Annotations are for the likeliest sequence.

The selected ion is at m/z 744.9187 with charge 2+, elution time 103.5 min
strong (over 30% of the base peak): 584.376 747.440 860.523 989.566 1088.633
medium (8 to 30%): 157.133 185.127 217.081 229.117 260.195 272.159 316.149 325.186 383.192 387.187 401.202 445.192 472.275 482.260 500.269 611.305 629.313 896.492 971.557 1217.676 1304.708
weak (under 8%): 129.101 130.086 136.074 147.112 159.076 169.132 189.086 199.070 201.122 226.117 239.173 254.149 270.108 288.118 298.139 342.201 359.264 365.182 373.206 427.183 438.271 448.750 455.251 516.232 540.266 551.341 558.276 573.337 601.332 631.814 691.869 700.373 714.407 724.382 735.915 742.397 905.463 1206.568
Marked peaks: 129.10 [y1-H2O]; 130.09 [y1-NH3]; 136.07 [immonium Y]; 147.11 [y1]; 157.13 [a2]; 159.08 [AS internal]; 185.13 [b2]; 189.09 [SE-CO internal]; 199.07 [SE-H2O internal]; 201.12 [EV-CO internal]; 217.08 [SE internal]; 226.12 [PQ internal]; 229.12 [EV internal]; 254.15 [b3-H2O]; 260.20 [y2]; 270.11 [ASE-H2O internal]; 272.16 [b3]; 288.12 [ASE internal]; 298.14 [SEV-H2O internal]; 316.15 [SEV internal]; 325.19 [PQV internal]; 342.20 [VEI internal]; 359.26 [y3]; 373.21 [a4]; 383.19 [b4-H2O]; 387.19 [ASEV internal]; 401.20 [b4]; 438.27 [PQVL internal]; 445.19 [SEVE internal]; 472.28 [a5]; 482.26 [b5-H2O]; 500.27 [b5]; 584.38 [y5]; 611.31 [b6-H2O]; 629.31 [b6]; 714.41 [a7]; 724.38 [b7-H2O]; 735.92 [parent-H2O^2]; 742.40 [b7]; 747.44 [y6]; 860.52 [y7]; 905.46 [b8]; 971.56 [y8-H2O]; 989.57 [y8]; 1088.63 [y9]; 1217.68 [y10]; 1304.71 [y11]
Candidates:
* LASEVEIYPQVLK, very high
Chemical formula: C69H113N15O21
Calculated monoisotopic mass: 1487.8235 Da
Cleavages seen: 10 of 12
Observed mass: 1487.823 Da
Order taken from the database: L1-A2, P9-Q10

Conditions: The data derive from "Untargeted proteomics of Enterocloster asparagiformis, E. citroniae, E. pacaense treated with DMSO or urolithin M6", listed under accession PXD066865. Study of urolithin metabolism by gut Enterocloster species. Cultures of E. asparagiformis, E. citroniae and E. pacaense were treated with urolithin M6 or DMSO vehicle, and untargeted proteomics was used to find proteins induced by the urolithin, leading to a 10-hydroxy urolithin dehydroxylase operon (uxd). The sample: material: cell lysate; treatment: vehicle (DMSO); time: 4 h. Digestion protease: trypsin. Instrument used: Orbitrap Fusion.